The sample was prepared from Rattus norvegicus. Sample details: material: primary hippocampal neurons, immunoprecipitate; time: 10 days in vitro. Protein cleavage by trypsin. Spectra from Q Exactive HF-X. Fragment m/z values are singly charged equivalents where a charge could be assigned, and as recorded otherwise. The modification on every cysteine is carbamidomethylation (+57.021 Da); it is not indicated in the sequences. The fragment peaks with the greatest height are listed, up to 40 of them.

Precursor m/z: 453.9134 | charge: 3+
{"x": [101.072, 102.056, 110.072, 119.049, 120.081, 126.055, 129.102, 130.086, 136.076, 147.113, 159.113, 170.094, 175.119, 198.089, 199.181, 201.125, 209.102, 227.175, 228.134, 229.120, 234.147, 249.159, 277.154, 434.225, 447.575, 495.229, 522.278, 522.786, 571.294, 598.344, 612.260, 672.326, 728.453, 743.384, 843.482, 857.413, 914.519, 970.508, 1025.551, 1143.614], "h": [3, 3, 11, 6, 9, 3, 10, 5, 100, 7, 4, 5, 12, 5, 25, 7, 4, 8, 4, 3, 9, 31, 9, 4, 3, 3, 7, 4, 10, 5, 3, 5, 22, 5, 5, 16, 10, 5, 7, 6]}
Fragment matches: 147.113: y1 +K, 234.147: y2 +S, 434.225: y4 +AE, 571.294: y5 +H, 672.326: y6 +T, 857.413: y8 +NA, 970.508: y9 +L, 277.154: b2 +YL, 129.102: y1-H2O, 130.086: y1-NH3, 209.102: y4-NH3^2+, 249.159: a2, 199.181: internal-LI-CO, 227.175: internal-LI, 228.134: internal-LN, 102.056: immonium E, 110.072: immonium H, 136.076: immonium Y
Possible identities:
- YLILNATHAESK | near certain
Theoretical neutral mass: 1358.7194 Da; Explained intensity: 66%; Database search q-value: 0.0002; Source protein: 14-3-3 protein beta/alpha (Ywhab, P35213); Taxon: Rattus norvegicus; Precursor neutral mass: 1358.718 Da; Order taken from the database: Y1-L2, N5-A6, A9-E10